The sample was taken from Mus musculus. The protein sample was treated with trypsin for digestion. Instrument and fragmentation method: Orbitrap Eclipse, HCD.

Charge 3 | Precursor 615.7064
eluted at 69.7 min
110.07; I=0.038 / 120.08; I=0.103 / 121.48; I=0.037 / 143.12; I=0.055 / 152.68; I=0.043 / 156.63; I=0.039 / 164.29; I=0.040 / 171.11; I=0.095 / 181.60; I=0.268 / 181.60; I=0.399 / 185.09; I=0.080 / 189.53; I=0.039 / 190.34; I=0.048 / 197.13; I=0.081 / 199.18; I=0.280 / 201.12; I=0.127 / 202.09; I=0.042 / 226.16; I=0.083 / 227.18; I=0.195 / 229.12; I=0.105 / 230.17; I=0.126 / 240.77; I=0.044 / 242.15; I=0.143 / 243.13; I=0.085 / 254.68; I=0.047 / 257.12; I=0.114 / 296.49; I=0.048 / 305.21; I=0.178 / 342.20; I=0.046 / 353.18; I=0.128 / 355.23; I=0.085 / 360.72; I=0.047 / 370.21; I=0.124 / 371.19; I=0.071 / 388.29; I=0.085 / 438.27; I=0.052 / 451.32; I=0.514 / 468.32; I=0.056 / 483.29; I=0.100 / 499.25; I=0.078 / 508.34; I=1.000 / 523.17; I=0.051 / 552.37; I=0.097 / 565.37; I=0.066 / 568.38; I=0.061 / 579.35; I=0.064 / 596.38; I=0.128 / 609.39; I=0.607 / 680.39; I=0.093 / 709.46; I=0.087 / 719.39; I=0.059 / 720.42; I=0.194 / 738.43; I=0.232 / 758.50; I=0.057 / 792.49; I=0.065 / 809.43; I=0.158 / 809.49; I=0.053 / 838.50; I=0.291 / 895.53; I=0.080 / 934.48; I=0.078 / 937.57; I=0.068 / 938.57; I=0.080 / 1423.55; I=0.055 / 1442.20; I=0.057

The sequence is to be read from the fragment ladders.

The precursor's neutral mass is 1844.097 Da, given m/z 615.7064 and charge 3+.

Series: y; read from: C-terminus; start: water plus a proton (19.018):
y1 451.32: +432.30 = K(+304.21)
y2 508.34: +57.02 = G
y3 609.39: +101.05 = T
y4 738.43: +129.04 = E
From: last y ion; to: whole peptide (MH+); difference: 1106.67 = an unread stretch

The b ladder begins at 1.007 (a proton) and is read from the N-terminus:
b2 227.18: +226.17 = tentatively L/I + L/I
b4 468.32: +241.14 = a gap (could be L/I + Q, in either order)
b5 596.38: +128.06 = Q
b6 709.46: +113.08 = L/I
b7 838.50: +129.04 = E
b8 937.57: +99.07 = V

Between the cleavages of b 937.57 and y 738.43, by the precursor mass: 170.11 = a gap (could be A + V, or G + L/I, in either order)

These singly charged ions give only part of the sequence: [226.17][241.14]QLEV[170.11]ETGK(tmtpro). Read L as L or I.

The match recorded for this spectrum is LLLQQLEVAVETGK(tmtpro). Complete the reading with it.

226.17 Da is LL, whose residues add up to 226.168.
241.14 Da is LQ, whose residues add up to 241.143.
170.11 Da is AV, whose residues add up to 170.106.
Peptide mass: 1844.094 Da (calculated).

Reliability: high
Fragment ions: 143.12 int. VA-CO; 171.11 int. VA; 199.18 a2; 201.12 int. EV-CO; 226.16 y1²⁺; 227.18 b2; 229.12 int. EV; 242.15 int. LQ; 243.13 int. LE; 254.68 y2²⁺; 257.12 int. QQ; 305.21 cleaved tag; 342.20 int. LEV; 353.18 int. QLE-H2O; 355.23 int. LLQ; 360.72 y4-H2O²⁺; 370.21 int. LQQ; 371.19 int. QLE; 451.32 y1; 468.32 b4; 483.29 int. LLQQ; 499.25 int. QQLE; 508.34 y2; 568.38 a5; 579.35 b5-NH3; 596.38 b5; 609.39 y3; 680.39 y10-H2O²⁺; 709.46 b6; 720.42 y4-H2O; 738.43 y4; 838.50 b7; 937.57 b8; 938.57 b8 M+1